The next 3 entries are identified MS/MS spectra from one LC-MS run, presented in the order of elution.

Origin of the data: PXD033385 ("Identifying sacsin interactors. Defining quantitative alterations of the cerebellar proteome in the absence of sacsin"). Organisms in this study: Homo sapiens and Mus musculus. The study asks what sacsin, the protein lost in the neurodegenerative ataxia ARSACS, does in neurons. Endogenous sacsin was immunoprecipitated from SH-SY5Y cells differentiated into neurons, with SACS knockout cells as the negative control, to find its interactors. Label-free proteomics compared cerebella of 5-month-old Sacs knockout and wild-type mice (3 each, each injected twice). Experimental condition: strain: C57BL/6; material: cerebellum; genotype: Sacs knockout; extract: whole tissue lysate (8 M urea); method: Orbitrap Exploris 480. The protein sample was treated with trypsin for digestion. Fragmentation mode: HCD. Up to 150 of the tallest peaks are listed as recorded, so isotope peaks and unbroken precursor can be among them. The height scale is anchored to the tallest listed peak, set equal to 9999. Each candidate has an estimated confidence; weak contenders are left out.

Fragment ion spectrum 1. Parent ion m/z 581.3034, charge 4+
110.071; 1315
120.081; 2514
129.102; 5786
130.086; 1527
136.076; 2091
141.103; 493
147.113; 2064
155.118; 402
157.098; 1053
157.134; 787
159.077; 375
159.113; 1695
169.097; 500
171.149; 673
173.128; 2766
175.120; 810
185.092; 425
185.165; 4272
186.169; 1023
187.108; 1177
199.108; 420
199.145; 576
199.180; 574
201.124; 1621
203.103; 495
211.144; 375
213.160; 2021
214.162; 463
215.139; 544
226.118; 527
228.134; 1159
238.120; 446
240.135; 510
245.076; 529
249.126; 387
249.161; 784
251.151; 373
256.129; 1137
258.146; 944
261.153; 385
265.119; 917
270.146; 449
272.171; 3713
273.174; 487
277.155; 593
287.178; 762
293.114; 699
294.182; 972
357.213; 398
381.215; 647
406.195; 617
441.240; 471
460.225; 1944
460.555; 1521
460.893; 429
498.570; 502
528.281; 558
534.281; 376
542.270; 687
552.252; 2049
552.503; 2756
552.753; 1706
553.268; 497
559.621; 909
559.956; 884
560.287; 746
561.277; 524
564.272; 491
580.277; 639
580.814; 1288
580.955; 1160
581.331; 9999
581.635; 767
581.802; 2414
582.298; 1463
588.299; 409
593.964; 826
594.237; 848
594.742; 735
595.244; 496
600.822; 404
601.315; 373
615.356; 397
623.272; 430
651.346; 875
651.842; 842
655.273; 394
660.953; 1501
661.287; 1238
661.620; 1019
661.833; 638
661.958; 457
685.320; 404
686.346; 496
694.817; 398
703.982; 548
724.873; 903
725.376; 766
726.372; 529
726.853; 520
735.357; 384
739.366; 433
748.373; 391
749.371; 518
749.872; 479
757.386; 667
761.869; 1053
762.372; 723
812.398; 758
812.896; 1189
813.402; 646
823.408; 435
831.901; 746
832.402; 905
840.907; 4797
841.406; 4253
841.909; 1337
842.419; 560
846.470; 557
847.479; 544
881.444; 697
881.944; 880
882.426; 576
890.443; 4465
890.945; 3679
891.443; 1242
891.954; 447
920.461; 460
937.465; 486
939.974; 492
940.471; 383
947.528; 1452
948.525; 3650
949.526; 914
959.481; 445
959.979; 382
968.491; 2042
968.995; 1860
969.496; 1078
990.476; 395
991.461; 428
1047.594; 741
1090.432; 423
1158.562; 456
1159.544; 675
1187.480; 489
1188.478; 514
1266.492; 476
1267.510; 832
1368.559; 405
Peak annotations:
y1 +K: 147.11
y2 +F: 294.18
y4 +SF: 528.28
y6 +SA: 686.35
y7 +H: 823.41
y11 2+: 661.83
y13 2+ +AE: 761.87
y14 2+ +T: 812.40
y15 2+ +G: 840.91
y16 2+ +V: 890.44
y16 3+: 593.96
y17 2+ +V: 939.97
y18 2+ +G: 968.49
b2 +VS: 187.11
y1-H2O: 129.10
y1-NH3: 130.09
y2-NH3: 277.16
y15-H2O 2+: 831.90
y15-NH3 2+: 832.40
y16-H2O 2+: 881.44
y18-H2O 2+: 959.48
b2-H2O: 169.10
b3-H2O: 256.13
a2: 159.11
int SIG-H2O: 240.14
int SIG: 258.15
int SIGV: 357.21
immonium H: 110.07
immonium F: 120.08
y13 2+ M+1: 762.37
y14 2+ M+1: 812.90
y14 2+ M+2: 813.40
y15 2+ M+1: 841.41
y15 2+ M+2: 841.91
y16-H2O 2+ M+1: 881.94
y16 2+ M+1: 890.95
y16 2+ M+2: 891.44
y17 2+ M+1: 940.47
y18-H2O 2+ M+1: 959.98
y18 2+ M+1: 969.00
y18 2+ M+2: 969.50
Plausible peptides: {"VSSIGVVGTAEQNRTHSASFFK": "very strong"}
Monoisotopic mass: 2321.1764 Da; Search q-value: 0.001; Residues whose order the peaks leave open: V1-S2, S3-I4, A10-E11, Q12-T15, S17-A18, S19-F20

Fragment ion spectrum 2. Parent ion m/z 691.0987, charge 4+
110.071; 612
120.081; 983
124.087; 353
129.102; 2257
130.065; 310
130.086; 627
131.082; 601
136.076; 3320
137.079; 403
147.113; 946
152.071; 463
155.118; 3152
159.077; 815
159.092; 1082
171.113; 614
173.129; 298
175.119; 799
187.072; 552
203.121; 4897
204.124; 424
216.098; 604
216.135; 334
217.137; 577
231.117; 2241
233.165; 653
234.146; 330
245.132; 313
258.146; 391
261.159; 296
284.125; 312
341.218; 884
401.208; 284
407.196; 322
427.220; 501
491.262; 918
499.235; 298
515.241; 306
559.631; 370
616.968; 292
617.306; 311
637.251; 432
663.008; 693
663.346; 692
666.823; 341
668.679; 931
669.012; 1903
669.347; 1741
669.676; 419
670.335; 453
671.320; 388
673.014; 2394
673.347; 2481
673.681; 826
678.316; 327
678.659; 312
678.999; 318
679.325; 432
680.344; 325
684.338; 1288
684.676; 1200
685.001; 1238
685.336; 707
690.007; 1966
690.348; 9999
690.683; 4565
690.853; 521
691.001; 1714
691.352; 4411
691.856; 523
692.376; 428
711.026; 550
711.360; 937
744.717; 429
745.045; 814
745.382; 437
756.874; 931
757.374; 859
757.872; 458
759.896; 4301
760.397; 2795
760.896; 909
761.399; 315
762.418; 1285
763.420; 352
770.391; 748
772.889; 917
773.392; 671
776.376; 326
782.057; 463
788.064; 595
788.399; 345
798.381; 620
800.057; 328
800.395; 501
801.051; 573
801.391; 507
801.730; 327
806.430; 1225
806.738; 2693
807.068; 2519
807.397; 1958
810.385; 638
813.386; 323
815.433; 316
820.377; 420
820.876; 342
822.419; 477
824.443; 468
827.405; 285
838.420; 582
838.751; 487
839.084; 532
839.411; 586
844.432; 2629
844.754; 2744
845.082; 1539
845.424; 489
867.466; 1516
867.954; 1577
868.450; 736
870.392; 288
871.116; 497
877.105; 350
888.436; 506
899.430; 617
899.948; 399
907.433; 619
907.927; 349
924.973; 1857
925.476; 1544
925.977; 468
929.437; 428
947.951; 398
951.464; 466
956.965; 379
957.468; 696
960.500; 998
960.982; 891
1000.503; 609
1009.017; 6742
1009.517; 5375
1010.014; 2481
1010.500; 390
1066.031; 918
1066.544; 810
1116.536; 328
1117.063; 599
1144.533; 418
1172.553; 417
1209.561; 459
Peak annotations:
y1 +R: 175.12
y7: 822.42
y13 2+: 711.36
y14 2+ +P: 759.90
y16 2+ +SK: 867.47
y17 2+ +D: 924.97
y18 2+ +A: 960.50
y19 2+ +P: 1009.02
y19 3+: 673.01
y20 2+ +N: 1066.03
y20 3+: 711.03
y21 3+ +T: 744.72
y23 3+ +GE: 806.74
y24 3+ +L: 844.43
b2 +VM: 231.12
y15-NH3 2+: 815.43
y19-NH3 2+: 1000.50
y22-NH3 2+: 1172.55
a2: 203.12
int PAD: 284.13
int IQV: 341.22
immonium F: 120.08
a2 M+1: 204.12
y19 3+ M+1: 673.35
y19 3+ M+2: 673.68
y21 3+ M+1: 745.05
y21 3+ M+2: 745.38
y14 2+ M+1: 760.40
y14 2+ M+2: 760.90
y14 2+ M+3: 761.40
y23 3+ M+1: 807.07
y23 3+ M+2: 807.40
y17 2+ M+1: 925.48
y17 2+ M+2: 925.98
y19 2+ M+1: 1009.52
y19 2+ M+2: 1010.01
Plausible peptides: {"VMLGETNPADSKPGTIRGDFCIQVGR": "strong"}
Monoisotopic mass: 2760.3687 Da; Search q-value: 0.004; Residues whose order the peaks leave open: V1-M2, G4-E5, S11-K12, G14-D19, F20-G25

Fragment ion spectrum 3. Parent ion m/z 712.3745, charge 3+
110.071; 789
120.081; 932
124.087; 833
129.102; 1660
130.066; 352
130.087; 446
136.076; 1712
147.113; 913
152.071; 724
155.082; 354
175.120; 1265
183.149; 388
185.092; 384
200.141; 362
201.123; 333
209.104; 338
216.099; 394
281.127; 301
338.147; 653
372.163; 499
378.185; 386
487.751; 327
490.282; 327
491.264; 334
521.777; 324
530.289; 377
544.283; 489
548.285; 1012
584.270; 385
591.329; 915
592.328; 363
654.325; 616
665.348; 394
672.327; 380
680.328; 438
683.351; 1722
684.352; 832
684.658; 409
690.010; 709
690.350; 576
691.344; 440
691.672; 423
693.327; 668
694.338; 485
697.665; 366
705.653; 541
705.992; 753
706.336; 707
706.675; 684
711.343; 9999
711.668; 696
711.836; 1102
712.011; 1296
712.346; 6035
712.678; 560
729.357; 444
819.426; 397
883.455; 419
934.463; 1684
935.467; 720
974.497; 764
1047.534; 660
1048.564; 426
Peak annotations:
y1 +R: 175.12
y4 +FPA: 490.28
y5 +T: 591.33
y7 +EV: 819.43
y8 +D: 934.46
y9 +L: 1047.53
b2 2+ +KK: 129.10
b10: 974.50
b10 2+: 487.75
b11 2+ +I: 544.28
immonium F: 120.08
y5 M+1: 592.33
y8 M+1: 935.47
Plausible peptides: {"KKGSISDGSNILDEVTFPAR picked at isotope +1": "strong"}
Monoisotopic mass: 2133.1066 Da; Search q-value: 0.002; Residues whose order the peaks leave open: G3-N10, E14-V15, F17-A19